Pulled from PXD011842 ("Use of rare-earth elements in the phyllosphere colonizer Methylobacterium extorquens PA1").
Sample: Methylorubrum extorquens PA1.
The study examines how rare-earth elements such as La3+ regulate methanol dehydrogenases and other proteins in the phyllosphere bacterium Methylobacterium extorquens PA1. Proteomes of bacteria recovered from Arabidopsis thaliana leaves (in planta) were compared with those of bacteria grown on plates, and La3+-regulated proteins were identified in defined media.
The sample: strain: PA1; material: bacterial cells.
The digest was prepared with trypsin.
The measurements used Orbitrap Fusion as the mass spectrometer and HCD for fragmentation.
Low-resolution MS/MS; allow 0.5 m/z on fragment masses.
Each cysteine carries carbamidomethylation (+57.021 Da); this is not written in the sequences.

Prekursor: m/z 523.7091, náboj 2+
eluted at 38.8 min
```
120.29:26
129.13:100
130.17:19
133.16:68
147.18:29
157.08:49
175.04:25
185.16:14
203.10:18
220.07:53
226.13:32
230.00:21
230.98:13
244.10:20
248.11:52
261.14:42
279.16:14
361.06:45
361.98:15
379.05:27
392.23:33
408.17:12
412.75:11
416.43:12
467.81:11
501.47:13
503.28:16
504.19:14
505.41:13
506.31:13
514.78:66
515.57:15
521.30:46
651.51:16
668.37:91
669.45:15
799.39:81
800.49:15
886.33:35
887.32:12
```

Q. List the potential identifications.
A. {"CSMFEMNK": "firm"}

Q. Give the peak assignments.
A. 129.13: y1-H2O; 133.16: a1; 147.18: y1; 220.07: a2; 230.00: b2-H2O; 244.10: y2-NH3; 248.11: b2; 261.14: y2 or y4^2; 361.06: b3-H2O; 361.98: b3-H2O isotope; 379.05: b3; 392.23: y3; 503.28: y4-H2O; 514.78: precursor-H2O^2; 521.30: y4; 668.37: y5; 669.45: y5 isotope; 799.39: y6; 800.49: y6 isotope; 886.33: y7; 887.32: y7 isotope